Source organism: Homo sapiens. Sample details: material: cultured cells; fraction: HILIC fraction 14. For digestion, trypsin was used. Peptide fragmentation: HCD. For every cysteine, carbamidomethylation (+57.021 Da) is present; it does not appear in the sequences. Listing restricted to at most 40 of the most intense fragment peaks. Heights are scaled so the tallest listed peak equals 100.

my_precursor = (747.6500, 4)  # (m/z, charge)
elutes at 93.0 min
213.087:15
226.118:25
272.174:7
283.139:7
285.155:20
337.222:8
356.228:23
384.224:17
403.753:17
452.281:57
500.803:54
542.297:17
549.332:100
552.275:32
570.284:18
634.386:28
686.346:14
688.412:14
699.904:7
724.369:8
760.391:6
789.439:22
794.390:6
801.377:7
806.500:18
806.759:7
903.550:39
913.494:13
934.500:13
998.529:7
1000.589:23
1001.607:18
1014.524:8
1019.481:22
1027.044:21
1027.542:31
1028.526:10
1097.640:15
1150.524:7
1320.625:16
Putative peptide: GGLGVGEPGPLGGGGSGGPQMGLPPPPPALRPR at M+1
How sure: highly likely, 90%
PTMs: none; Formula: C131H212N40O38S; Calculated mass: 2985.5607 Da; Backbone bonds with an ion: 13 of 32; From protein: PDZ domain-containing protein GIPC1 (GIPC1, O14908); Residues: 25-57; Taxon: Homo sapiens; Order not shown by the fragments: G1-G4, G6-E7, P8-G9, P10-L11, G13-Q20, G22-L23, P27-R31, P32-R33
Peak assignments: 272.174 y2; 806.500 y7; 403.753 y7++; 903.550 y8; 452.281 y8++; 1000.589 y9; 500.803 y9++; 549.332 y10++; 634.386 y12++; 699.904 y13++; 998.529 y21++; 1027.044 y22++; 285.155 b4; 384.224 b5; 570.284 b7; 724.369 b9; 934.500 b11; 552.275 b7-H2O; 356.228 a5; 226.118 PQ internal; 283.139 GPQ internal; 1027.542 y22++ iso1